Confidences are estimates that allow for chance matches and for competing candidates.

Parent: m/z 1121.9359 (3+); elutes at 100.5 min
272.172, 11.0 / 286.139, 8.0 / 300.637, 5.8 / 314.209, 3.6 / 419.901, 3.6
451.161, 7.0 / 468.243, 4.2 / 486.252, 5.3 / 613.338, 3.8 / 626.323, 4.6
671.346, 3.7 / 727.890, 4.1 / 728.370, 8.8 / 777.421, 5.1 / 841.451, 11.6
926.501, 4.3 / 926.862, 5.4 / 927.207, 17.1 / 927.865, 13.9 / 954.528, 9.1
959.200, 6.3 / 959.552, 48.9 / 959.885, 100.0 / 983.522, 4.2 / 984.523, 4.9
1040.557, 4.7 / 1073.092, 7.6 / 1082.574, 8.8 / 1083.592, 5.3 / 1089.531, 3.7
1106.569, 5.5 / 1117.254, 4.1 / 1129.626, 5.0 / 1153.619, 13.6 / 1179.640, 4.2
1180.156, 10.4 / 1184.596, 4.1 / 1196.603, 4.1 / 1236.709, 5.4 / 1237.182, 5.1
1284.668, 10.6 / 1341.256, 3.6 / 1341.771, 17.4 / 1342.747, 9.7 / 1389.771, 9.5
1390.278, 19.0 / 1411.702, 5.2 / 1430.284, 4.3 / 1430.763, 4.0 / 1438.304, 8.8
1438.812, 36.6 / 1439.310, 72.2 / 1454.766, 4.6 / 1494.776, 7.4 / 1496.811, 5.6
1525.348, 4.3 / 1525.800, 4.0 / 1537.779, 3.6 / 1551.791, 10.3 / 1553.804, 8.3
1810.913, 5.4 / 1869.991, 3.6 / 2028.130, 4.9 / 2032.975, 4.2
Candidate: TIDEKEELRNILVGTTGPIMAQLLDNNLPR - highly likely
PTMs: none | Molecular formula: C145H247N41O48S | Theoretical neutral mass: 3362.7868 Da | Precursor error: -0.3 ppm | Bonds covered: 13 of 29 | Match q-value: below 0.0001 | Organism: Homo sapiens | Precursor neutral mass: 3362.786 Da
Peak identities:
272.172, 11.0 = y2 / 286.139, 8.0 = ? / 300.637, 5.8 = ? / 314.209, 3.6 = ? / 419.901, 3.6 = ?
451.161, 7.0 = ? / 468.243, 4.2 = ? / 486.252, 5.3 = ? / 613.338, 3.8 = y5 / 626.323, 4.6 = ?
671.346, 3.7 = b11++ / 727.890, 4.1 = b12++ / 728.370, 8.8 = y6 / 777.421, 5.1 = b13++ / 841.451, 11.6 = y7
926.501, 4.3 = b17-H2O++ / 926.862, 5.4 = ? / 927.207, 17.1 = ? / 927.865, 13.9 = ? / 954.528, 9.1 = y8
959.200, 6.3 = ? / 959.552, 48.9 = ? / 959.885, 100.0 = ? / 983.522, 4.2 = ? / 984.523, 4.9 = ?
1040.557, 4.7 = b19++ / 1073.092, 7.6 = ? / 1082.574, 8.8 = y9 / 1083.592, 5.3 = ? / 1089.531, 3.7 = ?
1106.569, 5.5 = ? / 1117.254, 4.1 = ? / 1129.626, 5.0 = ? / 1153.619, 13.6 = y10 / 1179.640, 4.2 = ?
1180.156, 10.4 = ? / 1184.596, 4.1 = ? / 1196.603, 4.1 = b22-H2O++ / 1236.709, 5.4 = ? / 1237.182, 5.1 = ?
1284.668, 10.6 = y11 / 1341.256, 3.6 = ? / 1341.771, 17.4 = ? / 1342.747, 9.7 = ? / 1389.771, 9.5 = ?
1390.278, 19.0 = ? / 1411.702, 5.2 = ? / 1430.284, 4.3 = ? / 1430.763, 4.0 = ? / 1438.304, 8.8 = ?
1438.812, 36.6 = ? / 1439.310, 72.2 = ? / 1454.766, 4.6 = b12 / 1494.776, 7.4 = y13 / 1496.811, 5.6 = ?
1525.348, 4.3 = ? / 1525.800, 4.0 = ? / 1537.779, 3.6 = b28-H2O++ / 1551.791, 10.3 = y14 / 1553.804, 8.3 = ?
1810.913, 5.4 = y17 / 1869.991, 3.6 = b17 / 2028.130, 4.9 = ? / 2032.975, 4.2 = ?

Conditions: Source organism: Homo sapiens. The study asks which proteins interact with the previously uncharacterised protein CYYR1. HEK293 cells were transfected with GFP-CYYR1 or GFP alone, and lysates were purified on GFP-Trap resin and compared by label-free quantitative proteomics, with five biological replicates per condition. Conditions of this sample: strain: HEK293; material: cell lysate; extract: GFP-Trap affinity pull-down. Peptides were produced with trypsin as the protease. Instrument used: Q Exactive HF-X. Fragmentation used: HCD.